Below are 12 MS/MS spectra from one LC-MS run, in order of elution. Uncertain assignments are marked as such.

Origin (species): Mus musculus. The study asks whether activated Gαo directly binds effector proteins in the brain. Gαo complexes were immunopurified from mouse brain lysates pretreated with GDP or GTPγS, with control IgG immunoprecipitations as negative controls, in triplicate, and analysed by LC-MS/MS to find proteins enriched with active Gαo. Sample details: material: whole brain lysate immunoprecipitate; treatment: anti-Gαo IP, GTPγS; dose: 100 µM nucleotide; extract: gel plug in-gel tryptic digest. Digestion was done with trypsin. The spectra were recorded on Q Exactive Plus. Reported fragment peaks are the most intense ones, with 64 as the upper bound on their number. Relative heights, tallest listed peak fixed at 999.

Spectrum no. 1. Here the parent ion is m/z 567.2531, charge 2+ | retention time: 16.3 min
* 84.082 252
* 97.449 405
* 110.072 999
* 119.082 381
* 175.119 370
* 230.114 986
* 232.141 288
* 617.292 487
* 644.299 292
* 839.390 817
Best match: TQMQQM[Oxidation]HGR selected as M+1, probability 85%; else TQM[Oxidation]QQMHGR selected as M+1, probability 10%
Molecular formula: C43H73N17O15S2
Calculated mass: 1131.4913 Da
Neutral mass: 1132.492 Da (M+1 peak)
Marked peaks for the leading candidate:
m/z 175.119: y1
m/z 232.141: y2
m/z 644.299: y5
m/z 230.114: b2
m/z 839.390: y7-64
m/z 110.072: Imm-H

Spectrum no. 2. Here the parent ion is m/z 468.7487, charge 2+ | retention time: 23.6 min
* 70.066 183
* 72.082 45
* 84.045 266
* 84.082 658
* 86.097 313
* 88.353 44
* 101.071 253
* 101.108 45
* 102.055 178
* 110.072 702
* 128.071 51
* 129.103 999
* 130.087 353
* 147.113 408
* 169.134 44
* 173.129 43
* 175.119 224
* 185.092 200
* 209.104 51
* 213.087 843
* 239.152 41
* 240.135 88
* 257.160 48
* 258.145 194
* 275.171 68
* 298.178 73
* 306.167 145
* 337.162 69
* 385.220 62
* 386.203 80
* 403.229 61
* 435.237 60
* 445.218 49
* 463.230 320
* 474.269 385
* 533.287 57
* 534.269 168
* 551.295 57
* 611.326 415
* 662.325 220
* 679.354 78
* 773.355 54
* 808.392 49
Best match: [Delta:H(2)C(2)]-EGIHAQQK, probability 90%
Calculated mass: 935.4825 Da
Neutral mass: 935.483 Da
Marked peaks:
m/z 147.113: y1
m/z 275.171: y2
m/z 403.229: y3
m/z 474.269: y4
m/z 611.326: y5
m/z 306.167: y5(2+)
m/z 213.087: b2
m/z 463.230: b4
m/z 534.269: b5
m/z 662.325: b6
m/z 129.103: y1-18
m/z 130.087: y1-17
m/z 257.160: y2-18
m/z 258.145: y2-17
m/z 385.220: y3-18
m/z 386.203: y3-17
m/z 445.218: b4-18
m/z 773.355: b7-17
m/z 128.071: a1
m/z 185.092: a2
m/z 298.178: a3
m/z 435.237: a4
m/z 209.104: internal HA
m/z 337.162: internal HAQ
m/z 84.045: Imm-E-18
m/z 84.082: Imm-K-17
m/z 86.097: Imm-L/I
m/z 101.071: Imm-Q
m/z 101.108: Imm-K
m/z 102.055: Imm-E
m/z 110.072: Imm-H

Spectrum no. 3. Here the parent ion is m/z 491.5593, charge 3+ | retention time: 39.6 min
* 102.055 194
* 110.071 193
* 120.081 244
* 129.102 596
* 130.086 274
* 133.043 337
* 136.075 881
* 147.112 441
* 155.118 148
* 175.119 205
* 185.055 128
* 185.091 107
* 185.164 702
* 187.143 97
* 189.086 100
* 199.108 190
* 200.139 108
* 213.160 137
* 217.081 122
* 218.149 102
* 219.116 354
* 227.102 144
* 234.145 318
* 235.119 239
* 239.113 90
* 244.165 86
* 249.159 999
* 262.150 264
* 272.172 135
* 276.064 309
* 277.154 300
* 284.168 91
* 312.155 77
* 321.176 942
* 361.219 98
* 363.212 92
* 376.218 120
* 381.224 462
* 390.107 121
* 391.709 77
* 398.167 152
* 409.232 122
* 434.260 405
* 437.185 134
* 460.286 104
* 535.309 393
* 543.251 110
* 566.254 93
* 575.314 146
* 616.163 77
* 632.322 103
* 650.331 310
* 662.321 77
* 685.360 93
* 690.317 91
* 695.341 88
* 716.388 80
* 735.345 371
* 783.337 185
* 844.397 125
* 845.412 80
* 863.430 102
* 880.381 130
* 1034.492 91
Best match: KSSMC[Carbamidomethyl]SAPSSSGSAK selected as M+1, probability 50%
Neutral mass: 1471.656 Da (M+1 peak)
Marked peaks:
m/z 147.112: y1
m/z 218.149: y2
m/z 312.155: y7(2+)
m/z 129.102: y1-18
m/z 130.086: y1-17
m/z 200.139: y2-18
m/z 199.108: b2-17
m/z 133.043: Imm-C(cam)

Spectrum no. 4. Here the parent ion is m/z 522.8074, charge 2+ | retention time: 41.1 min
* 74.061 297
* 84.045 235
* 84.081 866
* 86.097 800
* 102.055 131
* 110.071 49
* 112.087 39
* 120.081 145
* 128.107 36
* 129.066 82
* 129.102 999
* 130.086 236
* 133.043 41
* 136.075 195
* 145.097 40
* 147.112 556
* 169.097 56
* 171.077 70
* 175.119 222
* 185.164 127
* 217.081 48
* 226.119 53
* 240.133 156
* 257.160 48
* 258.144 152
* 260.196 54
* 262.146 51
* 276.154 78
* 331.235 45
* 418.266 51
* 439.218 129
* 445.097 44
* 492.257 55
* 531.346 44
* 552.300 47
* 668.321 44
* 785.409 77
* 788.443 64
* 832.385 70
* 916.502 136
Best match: KQQQ[Deamidated]LSALK, probability 50%; else KQQ[Deamidated]QLSALK, probability 45%; else KQ[Deamidated]QQLSALK, probability 5%
Neutral mass: 1043.600 Da
Marked peaks for the leading candidate:
m/z 147.112: y1
m/z 260.196: y2
m/z 331.235: y3
m/z 418.266: y4
m/z 531.346: y5
m/z 788.443: y7
m/z 916.502: y8
m/z 257.160: b2
m/z 785.409: b7
m/z 129.102: y1-18
m/z 130.086: y1-17
m/z 240.133: b2-17
m/z 84.045: Imm-Q-17
m/z 84.081: Imm-K-17
m/z 86.097: Imm-L/I

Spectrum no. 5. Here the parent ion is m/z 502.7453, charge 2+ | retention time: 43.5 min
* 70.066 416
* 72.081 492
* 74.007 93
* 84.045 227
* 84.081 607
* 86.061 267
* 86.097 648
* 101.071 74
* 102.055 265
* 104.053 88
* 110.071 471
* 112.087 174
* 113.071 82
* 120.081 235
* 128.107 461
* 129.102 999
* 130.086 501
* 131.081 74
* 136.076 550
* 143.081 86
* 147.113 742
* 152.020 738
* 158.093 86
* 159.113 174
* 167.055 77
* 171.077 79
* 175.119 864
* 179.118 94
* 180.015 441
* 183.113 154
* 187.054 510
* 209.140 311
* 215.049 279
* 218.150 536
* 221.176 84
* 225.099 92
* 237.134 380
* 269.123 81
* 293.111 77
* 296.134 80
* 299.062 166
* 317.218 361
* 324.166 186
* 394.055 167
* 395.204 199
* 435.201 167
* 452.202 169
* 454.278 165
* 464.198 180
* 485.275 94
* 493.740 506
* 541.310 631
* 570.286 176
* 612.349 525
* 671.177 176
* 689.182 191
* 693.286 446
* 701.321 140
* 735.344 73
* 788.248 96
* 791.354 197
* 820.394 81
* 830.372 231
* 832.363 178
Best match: [Acetyl]-LREEMER, probability 65%
Neutral mass: 1003.476 Da
Marked peaks:
m/z 175.119: y1
m/z 435.201: y3
m/z 693.286: y5
m/z 570.286: b4
m/z 701.321: b5
m/z 830.372: b6
m/z 158.093: y1-17
m/z 832.363: y6-17
m/z 128.107: a1
m/z 493.740: precursor-18(2+)
m/z 84.045: Imm-E-18
m/z 86.097: Imm-L/I
m/z 102.055: Imm-E
m/z 104.053: Imm-M
m/z 112.087: Imm-R-17

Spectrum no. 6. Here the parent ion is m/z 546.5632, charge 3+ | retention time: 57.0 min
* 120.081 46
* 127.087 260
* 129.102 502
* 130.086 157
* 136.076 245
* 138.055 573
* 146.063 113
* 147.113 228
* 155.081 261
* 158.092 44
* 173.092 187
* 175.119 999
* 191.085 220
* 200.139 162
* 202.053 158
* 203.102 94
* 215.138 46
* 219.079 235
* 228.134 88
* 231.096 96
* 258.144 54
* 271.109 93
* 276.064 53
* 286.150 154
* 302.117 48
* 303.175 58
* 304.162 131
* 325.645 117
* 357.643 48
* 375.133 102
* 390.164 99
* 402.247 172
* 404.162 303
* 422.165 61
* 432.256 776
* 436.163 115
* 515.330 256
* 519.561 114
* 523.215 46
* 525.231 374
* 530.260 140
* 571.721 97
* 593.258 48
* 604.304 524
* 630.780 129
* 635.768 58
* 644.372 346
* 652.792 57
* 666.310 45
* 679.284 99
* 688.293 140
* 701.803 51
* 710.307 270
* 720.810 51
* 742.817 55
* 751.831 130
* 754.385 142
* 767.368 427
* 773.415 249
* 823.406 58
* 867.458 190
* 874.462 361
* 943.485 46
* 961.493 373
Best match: AM[Oxidation]DTLGVEYGDKER, carrying a calcium ion in place of two protons (+37.947 Da) at an undetermined site, probability 90%
Neutral mass: 1636.668 Da
Marked peaks:
m/z 175.119: y1
m/z 304.162: y2
m/z 432.256: y3
m/z 604.304: y5
m/z 767.368: y6
m/z 652.792: y11(2+)
m/z 710.307: y12(2+)
m/z 219.079: b2
m/z 158.092: y1-17
m/z 286.150: y2-18
m/z 530.260: y4-17
m/z 593.258: y10-18(2+)
m/z 155.081: b2-64
m/z 191.085: a2
m/z 525.231: precursor-64(3+)
m/z 136.076: Imm-Y

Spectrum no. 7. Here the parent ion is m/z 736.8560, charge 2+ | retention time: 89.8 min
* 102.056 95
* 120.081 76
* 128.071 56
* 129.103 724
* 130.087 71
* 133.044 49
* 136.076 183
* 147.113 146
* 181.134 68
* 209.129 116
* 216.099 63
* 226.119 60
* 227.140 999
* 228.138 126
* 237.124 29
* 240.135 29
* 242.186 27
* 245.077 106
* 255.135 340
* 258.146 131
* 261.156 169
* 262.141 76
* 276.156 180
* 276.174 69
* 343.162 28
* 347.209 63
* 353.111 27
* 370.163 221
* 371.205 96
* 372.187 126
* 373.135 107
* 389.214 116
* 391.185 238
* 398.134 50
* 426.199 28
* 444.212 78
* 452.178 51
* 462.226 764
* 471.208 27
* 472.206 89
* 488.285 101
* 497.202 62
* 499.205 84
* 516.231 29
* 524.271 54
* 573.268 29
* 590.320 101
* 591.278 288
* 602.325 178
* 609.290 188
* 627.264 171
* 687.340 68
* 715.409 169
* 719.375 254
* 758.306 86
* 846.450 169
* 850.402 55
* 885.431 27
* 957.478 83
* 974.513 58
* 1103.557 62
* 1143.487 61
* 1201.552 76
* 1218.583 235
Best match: [Delta:H(2)C(2)]-EVDEQMLNVQNK, probability 90%
Calculated mass: 1471.6977 Da
Neutral mass: 1471.697 Da
Marked peaks:
m/z 147.113: y1
m/z 261.156: y2
m/z 389.214: y3
m/z 488.285: y4
m/z 602.325: y5
m/z 715.409: y6
m/z 846.450: y7
m/z 974.513: y8
m/z 1103.557: y9
m/z 1218.583: y10
m/z 255.135: b2
m/z 370.163: b3
m/z 499.205: b4
m/z 627.264: b5
m/z 758.306: b6
m/z 129.103: y1-18
m/z 130.087: y1-17
m/z 371.205: y3-18
m/z 372.187: y3-17
m/z 957.478: y8-17
m/z 1201.552: y10-17
m/z 237.124: b2-18
m/z 128.071: a1
m/z 227.140: a2
m/z 471.208: a4
m/z 245.077: internal DE
m/z 373.135: internal DEQ
m/z 472.206: internal VDEQ
m/z 102.056: Imm-E

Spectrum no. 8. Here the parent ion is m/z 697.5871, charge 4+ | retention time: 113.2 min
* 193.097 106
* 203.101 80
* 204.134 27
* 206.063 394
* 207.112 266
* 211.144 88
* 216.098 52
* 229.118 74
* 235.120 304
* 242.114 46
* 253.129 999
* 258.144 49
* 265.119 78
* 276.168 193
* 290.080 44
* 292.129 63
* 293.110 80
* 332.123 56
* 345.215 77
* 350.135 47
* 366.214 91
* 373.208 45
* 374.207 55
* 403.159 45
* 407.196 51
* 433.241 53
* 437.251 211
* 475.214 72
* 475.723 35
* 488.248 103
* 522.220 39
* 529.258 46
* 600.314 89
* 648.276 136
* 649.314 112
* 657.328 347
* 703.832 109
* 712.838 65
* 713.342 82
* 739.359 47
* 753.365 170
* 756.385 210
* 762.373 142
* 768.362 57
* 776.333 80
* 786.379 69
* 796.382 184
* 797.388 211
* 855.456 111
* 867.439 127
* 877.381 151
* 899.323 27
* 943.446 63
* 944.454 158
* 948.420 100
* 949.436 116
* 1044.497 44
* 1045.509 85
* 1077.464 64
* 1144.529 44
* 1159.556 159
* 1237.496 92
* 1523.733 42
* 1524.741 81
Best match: none found
Neutral mass: 2786.319 Da

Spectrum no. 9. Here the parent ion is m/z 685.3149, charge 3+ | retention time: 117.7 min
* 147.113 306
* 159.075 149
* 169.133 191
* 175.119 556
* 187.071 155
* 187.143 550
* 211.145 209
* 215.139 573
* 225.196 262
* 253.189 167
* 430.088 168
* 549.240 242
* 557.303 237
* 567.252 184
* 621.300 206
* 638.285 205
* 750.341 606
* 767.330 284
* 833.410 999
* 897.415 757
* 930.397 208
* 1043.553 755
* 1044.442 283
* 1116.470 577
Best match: N[Deamidated]HQSVAEYNIFEGM[Oxidation]ELR, probability 85%; else NHQ[Deamidated]SVAEYNIFEGM[Oxidation]ELR, probability 10%
Molecular formula: C88H132N24O31S
Calculated mass: 2052.9211 Da
Neutral mass: 2052.923 Da
Marked peaks for the leading candidate:
m/z 175.119: y1
m/z 621.300: y5
m/z 750.341: y6
m/z 897.415: y7
m/z 567.252: b5
m/z 638.285: b6
m/z 767.330: b7
m/z 930.397: b8
m/z 1044.442: b9
m/z 557.303: y5-64
m/z 833.410: y7-64
m/z 549.240: b5-18

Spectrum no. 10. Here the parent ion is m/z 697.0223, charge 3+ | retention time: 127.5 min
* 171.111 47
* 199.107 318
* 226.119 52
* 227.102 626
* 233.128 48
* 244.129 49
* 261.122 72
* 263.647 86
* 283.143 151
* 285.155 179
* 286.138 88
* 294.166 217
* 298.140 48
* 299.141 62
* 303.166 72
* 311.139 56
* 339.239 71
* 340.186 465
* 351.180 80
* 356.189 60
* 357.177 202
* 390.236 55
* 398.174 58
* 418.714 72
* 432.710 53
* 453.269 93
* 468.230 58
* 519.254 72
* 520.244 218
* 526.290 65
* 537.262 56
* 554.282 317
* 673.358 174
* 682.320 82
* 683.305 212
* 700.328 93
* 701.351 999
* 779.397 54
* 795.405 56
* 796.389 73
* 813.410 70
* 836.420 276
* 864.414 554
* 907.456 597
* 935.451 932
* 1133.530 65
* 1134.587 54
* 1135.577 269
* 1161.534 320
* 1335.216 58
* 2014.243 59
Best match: unassigned
Neutral mass: 2088.045 Da

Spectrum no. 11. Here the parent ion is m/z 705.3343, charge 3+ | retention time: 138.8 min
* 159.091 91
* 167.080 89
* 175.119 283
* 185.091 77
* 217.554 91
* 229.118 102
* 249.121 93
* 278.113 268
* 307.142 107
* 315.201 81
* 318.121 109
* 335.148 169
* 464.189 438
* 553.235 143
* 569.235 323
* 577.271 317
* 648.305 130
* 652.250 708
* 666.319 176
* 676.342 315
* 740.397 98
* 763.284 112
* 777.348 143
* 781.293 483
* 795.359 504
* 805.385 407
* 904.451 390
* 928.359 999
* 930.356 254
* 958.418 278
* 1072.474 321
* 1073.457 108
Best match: C[Carbamidomethyl]PDPVPMEPSVVEVIC[Carbamidomethyl]ER selected as M+1, probability 90%
Molecular formula: C89H145N23O30S3
Calculated mass: 2111.9690 Da
Neutral mass: 2112.981 Da (M+1 peak)
Marked peaks:
m/z 175.119: y1
m/z 464.189: y3
m/z 577.271: y4
m/z 676.342: y5
m/z 805.385: y6
m/z 904.451: y7
m/z 569.235: b5

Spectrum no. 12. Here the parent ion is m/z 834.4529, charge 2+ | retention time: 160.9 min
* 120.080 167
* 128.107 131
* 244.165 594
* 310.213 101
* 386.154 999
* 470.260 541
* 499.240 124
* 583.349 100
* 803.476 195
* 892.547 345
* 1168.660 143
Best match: no peptide assigned
Neutral mass: 1666.891 Da